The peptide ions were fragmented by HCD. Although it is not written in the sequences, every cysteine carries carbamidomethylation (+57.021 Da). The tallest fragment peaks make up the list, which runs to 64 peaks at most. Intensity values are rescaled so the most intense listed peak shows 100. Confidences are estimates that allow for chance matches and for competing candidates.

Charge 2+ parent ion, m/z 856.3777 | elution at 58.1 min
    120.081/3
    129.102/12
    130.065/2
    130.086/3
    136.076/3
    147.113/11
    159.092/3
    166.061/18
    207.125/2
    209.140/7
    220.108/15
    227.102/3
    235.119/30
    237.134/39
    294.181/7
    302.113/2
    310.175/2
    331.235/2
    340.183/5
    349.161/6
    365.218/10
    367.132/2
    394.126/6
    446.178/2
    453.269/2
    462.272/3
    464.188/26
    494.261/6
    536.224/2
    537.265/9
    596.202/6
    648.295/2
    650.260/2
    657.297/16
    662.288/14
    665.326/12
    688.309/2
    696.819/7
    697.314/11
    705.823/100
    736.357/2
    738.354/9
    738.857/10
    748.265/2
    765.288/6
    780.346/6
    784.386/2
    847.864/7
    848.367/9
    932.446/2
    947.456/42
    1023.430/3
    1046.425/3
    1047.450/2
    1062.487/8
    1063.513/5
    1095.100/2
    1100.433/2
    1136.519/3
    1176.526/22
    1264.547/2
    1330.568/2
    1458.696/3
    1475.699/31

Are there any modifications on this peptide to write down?
No modifications to list.

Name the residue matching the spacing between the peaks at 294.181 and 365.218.
The gap equals 71.037 and corresponds to alanine (A), which has a residue mass of 71.037.

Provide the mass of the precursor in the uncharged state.
1710.741 Da. Working: subtract the proton mass 1.00728 from the m/z, then multiply by 2.

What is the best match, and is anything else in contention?
WDPHNDPNAQGDAFK
Confidence: high

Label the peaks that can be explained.
  147.113 y1
  294.181 y2
  365.218 y3
  537.265 y5
  665.326 y6
  736.357 y7
  947.456 y9
  1062.487 y10
  1176.526 y11
  657.297 y12++
  705.823 y13++
  302.113 b2
  536.224 b4
  650.260 b5
  765.288 b6
  129.102 y1-H2O
  130.086 y1-NH3
  648.295 y6-NH3
  696.819 y13-H2O++
  697.314 y13-NH3++
  748.265 b6-NH3
  847.864 precursor-NH3++
  207.125 internal PH-CO
  235.119 internal PH
  349.161 internal PHN
  367.132 internal HND
  464.188 internal DPHN
  120.081 imm F
  159.092 imm W
  848.367 precursor-NH3++ isotope